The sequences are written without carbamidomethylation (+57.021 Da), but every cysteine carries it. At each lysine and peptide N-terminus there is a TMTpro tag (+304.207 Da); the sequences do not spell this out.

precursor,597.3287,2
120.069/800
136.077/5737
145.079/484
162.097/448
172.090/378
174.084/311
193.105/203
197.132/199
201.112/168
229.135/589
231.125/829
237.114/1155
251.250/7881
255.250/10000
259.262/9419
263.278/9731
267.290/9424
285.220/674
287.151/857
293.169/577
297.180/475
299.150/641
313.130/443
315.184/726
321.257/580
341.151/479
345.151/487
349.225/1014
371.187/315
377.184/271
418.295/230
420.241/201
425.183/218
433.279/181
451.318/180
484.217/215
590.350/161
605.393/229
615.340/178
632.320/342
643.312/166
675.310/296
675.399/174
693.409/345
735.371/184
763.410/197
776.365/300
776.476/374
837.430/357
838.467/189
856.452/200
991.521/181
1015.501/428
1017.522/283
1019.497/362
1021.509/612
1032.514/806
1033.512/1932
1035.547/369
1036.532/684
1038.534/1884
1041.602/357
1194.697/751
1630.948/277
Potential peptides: {"ITSSYYR": 0.45, "something else": 0.55}
Neutral mass: 1192.643 Da
Interpreted peaks:
136.077 Y immonium
418.295 b1
484.217 y3-17
675.310 y5
675.399 b4-18
693.409 b4
776.365 y6
838.467 b5-18

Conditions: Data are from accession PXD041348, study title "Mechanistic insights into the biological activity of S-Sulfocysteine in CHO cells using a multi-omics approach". Species: Cricetulus griseus. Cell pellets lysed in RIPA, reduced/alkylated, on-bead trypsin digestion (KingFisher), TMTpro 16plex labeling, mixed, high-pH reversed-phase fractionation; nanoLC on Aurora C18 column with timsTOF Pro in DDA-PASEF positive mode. Conditions of this sample: run type: fraction series; strain: CHO-K1 GS; material: cells; extract: tryptic peptides, high pH reversed-phase fraction; fraction: fraction 2. The proteins underwent trypsin digestion. The measurements were made on timsTOF Pro.